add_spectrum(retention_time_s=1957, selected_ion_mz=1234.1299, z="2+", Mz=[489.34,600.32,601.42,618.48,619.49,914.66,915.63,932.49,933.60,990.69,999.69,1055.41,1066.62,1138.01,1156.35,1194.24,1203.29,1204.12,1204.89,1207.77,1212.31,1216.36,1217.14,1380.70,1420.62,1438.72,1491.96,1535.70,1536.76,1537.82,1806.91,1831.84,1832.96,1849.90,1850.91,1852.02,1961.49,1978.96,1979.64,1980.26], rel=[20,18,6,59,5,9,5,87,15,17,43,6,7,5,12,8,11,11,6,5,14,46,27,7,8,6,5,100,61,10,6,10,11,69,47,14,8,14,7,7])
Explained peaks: y4+ = 489.34; y5+ = 618.48; y8+ = 932.49; y12+ = 1380.70; b14+ = 1420.62; b15+ = 1535.70; b18+ = 1849.90; b19+ = 1978.96; b10-NH3+ = 999.69; b18-H2O+ = 1831.84; b22-H2O++ = 1138.01; y5-H2O+ or y11-H2O++ = 600.32; y5+ M+1 = 619.49; y8+ M+1 = 933.60; b15+ M+1 = 1536.76; b18+ M+1 = 1850.91
Candidates, best first:
- IINEPTAAAIAYGLDKADEGKER and a sodium ion in place of a proton (+21.982 Da), position not fixed by the fragments [tentative]

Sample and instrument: This sample is of Trypanosoma brucei origin. Recorded for this sample: material: cell lysate; treatment: affinity pull-down with TbUMSBP2 bait; extract: high-salt eluate, SDS-PAGE gel band, tryptic digest. Proteins were proteolysed with trypsin. MS instrument: LTQ Orbitrap | fragmentation: CID. Fragments were measured at unit resolution, so match them within 0.5 m/z.